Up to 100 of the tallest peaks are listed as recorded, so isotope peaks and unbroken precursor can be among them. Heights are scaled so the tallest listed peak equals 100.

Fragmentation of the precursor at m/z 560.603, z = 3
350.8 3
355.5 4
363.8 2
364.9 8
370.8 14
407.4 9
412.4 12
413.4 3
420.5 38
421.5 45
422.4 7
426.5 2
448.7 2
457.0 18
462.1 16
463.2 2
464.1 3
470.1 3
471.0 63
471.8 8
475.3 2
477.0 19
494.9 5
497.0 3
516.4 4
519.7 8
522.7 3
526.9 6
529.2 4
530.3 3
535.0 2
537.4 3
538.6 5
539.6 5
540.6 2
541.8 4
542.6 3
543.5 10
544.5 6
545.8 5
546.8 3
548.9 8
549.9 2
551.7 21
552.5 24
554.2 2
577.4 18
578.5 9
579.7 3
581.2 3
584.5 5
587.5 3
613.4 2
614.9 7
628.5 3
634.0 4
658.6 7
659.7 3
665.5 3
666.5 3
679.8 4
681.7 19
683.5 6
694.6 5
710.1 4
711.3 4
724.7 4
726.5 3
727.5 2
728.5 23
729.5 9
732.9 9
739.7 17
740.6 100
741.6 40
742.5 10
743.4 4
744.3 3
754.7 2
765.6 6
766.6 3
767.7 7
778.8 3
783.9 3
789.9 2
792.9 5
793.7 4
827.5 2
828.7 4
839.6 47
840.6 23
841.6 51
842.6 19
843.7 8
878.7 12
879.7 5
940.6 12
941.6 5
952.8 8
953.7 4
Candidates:
1. DSGM(+15.99)HALIVYDDLSK (prob. 99%)
PTMs: oxidation on M4; Formula: C72H114N18O26S; Calculated monoisotopic mass: 1678.7872 Da; Share of listed intensity explained: 61%; Bonds covered: 5 of 14; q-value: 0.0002; From protein: ATP synthase subunit alpha (atp1, F2YIA2); Species: Selaginella moellendorffii; Neutral mass: 1678.787 Da; Residues whose order the peaks leave open: D1-S2, G3-L7, D11-K15
What each peak is: 370.8 y6++, 420.5 y7++, 421.5 b8++, 462.1 b9-H2O++, 471.0 b9++, 477.0 y8++, 543.5 b10-H2O++, 552.5 b10++, 577.4 y5, 728.5 b7, 729.5 b7 M+1, 739.7 y13++, 740.6 y6, 741.6 y6 M+1, 839.6 y7, 840.6 y7 M+1, 841.6 b8, 842.6 b8 M+1, 940.6 b9, 941.6 b9 M+1, 952.8 y8, 953.7 y8 M+1

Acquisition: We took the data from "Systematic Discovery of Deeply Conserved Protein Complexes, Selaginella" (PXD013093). Derived from Selaginella moellendorffii. Experimental condition: run type: fraction series; material: green tissue; extract: native protein extract, size exclusion chromatography; fraction: SEC fraction 04. Digest: trypsin. Instrument | Orbitrap Fusion Lumos. Low-resolution MS/MS; allow 0.5 m/z on fragment masses.